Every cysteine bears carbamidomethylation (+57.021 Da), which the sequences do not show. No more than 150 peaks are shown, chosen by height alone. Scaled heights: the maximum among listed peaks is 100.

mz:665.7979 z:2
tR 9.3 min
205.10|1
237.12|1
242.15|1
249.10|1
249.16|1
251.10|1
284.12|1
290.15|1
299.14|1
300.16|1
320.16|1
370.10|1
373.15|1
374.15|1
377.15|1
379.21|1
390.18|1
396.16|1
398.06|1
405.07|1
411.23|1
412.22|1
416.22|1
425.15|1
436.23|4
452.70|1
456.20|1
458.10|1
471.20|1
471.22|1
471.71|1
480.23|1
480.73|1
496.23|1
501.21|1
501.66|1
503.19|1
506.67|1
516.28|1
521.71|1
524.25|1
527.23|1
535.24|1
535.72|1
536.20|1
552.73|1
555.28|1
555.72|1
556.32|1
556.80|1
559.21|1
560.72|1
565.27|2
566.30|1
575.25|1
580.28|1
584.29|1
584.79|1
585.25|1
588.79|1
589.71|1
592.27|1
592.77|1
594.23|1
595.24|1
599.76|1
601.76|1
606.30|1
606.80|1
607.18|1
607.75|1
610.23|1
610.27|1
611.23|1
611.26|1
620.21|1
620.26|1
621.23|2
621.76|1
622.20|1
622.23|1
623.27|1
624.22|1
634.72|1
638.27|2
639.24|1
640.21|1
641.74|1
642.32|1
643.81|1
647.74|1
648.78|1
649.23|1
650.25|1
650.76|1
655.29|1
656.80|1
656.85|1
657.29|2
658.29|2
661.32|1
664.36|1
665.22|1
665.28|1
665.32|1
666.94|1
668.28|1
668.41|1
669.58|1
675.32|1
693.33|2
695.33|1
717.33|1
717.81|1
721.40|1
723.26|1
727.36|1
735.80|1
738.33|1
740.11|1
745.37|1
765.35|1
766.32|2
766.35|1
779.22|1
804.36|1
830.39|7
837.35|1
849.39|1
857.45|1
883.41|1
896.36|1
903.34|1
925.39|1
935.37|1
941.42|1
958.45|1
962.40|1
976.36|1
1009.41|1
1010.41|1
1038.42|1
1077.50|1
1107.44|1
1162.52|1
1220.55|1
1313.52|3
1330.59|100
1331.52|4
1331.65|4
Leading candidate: [-18.0106]-EGGFQHQEGGFR, probability 35%; anything else, probability 65%
Precursor neutral mass: 1329.581 Da
What each peak is:
m/z 379.21: y3
m/z 436.23: y4
m/z 565.27: y5
m/z 693.33: y6
m/z 830.39: y7
m/z 958.45: y8
m/z 501.21: b5
m/z 638.27: b6
m/z 766.32: b7
m/z 1009.41: b10
m/z 675.32: y6-H2O
m/z 941.42: y8-NH3
m/z 620.26: b6-H2O
m/z 621.23: b6-NH3
m/z 935.37: b9-NH3
m/z 610.27: a6
m/z 1330.59: p
m/z 622.23: b6-NH3 isotope
m/z 1010.41: b10 isotope

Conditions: The sample was taken from Akkermansia muciniphila ATCC BAA-835. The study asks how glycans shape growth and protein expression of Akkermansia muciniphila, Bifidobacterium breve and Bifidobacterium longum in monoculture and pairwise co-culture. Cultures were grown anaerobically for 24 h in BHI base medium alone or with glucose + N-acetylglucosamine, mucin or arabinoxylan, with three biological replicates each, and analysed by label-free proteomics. Cell pellets lysed in 8 M urea, reduced, FASP alkylation and trypsin digestion, C18 ZipTip desalting; nanoElute C18 (25 cm Aurora) separation on a timsTOF Pro in positive DDA-PASEF mode; spectral counting (NSAF) quantification. Conditions of this sample: strain: ATCC BAA-835; treatment: monoculture; medium: BHI base medium; material: cell pellet; time: 24 h. The sample was digested using trypsin. Data were collected on timsTOF Pro.